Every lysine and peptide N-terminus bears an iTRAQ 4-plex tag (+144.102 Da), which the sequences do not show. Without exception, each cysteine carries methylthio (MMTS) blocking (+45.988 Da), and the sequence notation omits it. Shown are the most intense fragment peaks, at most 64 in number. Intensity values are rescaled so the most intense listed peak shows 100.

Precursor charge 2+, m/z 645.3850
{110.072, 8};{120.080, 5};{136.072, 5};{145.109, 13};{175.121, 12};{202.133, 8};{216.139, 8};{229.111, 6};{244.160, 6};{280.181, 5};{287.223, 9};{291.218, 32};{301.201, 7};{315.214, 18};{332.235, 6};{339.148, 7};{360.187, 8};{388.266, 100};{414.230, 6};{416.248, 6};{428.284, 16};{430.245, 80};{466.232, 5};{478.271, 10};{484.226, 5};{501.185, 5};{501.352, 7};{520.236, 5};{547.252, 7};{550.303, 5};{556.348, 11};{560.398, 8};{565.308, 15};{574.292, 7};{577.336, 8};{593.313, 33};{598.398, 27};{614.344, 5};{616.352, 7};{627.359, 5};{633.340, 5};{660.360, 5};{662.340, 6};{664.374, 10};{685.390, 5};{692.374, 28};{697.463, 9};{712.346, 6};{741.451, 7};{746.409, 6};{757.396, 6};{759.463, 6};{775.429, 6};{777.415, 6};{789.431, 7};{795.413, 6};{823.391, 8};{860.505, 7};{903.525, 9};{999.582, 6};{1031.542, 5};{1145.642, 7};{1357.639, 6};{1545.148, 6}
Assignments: 291.218 (y1 +K) | 388.266 (y2 +P) | 501.352 (y3 +L) | 598.398 (y4 +P) | 697.463 (y5 +V) | 202.133 (b1 +G) | 315.214 (b2 +L) | 430.245 (b3 +D) | 593.313 (b4 +Y) | 692.374 (b5 +V) | 789.431 (b6 +P) | 999.582 (b8 +LP) | 287.223 (a2) | 145.109 (whole tag)
Possible sequences:
* GLDYVPLPK (confident, 99%)
Modified residues: only the fixed ones
Mass error: -6.2 ppm
Intensity explained: 52%
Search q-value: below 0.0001
Taxon: Acidithiobacillus ferrooxidans
Observed mass: 1288.755 Da

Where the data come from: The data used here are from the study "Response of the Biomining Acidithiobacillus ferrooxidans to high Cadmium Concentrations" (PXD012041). The sample was taken from Acidithiobacillus ferrooxidans ATCC 53993. Experimental condition: strain: ATCC 53993; material: cells; itraq mix: control (114), adapted to 100 mM CdSO4 (115), 60 min shock in 75 mM CdSO4 (116). The peptides result from digestion with trypsin. Note that the instrument was TripleTOF 5600.